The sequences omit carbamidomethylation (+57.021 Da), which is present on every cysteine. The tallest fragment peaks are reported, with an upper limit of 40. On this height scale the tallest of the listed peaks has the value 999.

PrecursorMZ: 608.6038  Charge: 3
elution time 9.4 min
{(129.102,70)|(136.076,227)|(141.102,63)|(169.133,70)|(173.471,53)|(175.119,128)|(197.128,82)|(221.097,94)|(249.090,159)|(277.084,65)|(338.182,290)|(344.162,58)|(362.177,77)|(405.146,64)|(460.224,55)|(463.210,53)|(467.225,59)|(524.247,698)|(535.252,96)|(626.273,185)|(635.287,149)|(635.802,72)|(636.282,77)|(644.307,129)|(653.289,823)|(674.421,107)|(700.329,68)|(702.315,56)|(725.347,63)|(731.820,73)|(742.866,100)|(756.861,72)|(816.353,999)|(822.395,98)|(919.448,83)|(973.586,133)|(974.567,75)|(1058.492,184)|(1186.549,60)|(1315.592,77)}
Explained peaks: 175.119 is y1 +R, 338.182 is y2 +Y, 467.225 is y3 +E, 524.247 is y4 +G, 653.289 is y5 +E, 816.353 is y6 +Y, 1058.492 is y7 +K(+114.04), 1186.549 is y8 +Q, 1315.592 is y9 +E, 731.820 is y10++ +M(+15.99), 249.090 is b2 +M(+15.99)T, 362.177 is b3 +I, 344.162 is b3-H2O, 702.315 is b6-CH4SO, 221.097 is a2, 277.084 is int. M(+15.99)E, 405.146 is int. M(+15.99)EQ, 535.252 is int. K(+114.04)YE, 136.076 is imm(Y)
Top hit: M(+15.99)TIM(+15.99)EQK(+114.04)YEGEYR, 99%
Error: +1.6 ppm | Cleavages seen: 11 of 12 | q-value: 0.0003 | Neutral mass: 1822.790 Da | Order taken from the database: M1-T2

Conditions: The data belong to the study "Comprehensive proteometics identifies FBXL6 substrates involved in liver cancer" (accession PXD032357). Sample source (organism): Mus musculus. Sample conditions: material: liver tissue; health: hepatocellular carcinoma. The enzyme used for digestion was trypsin. Setup: Orbitrap Fusion, HCD.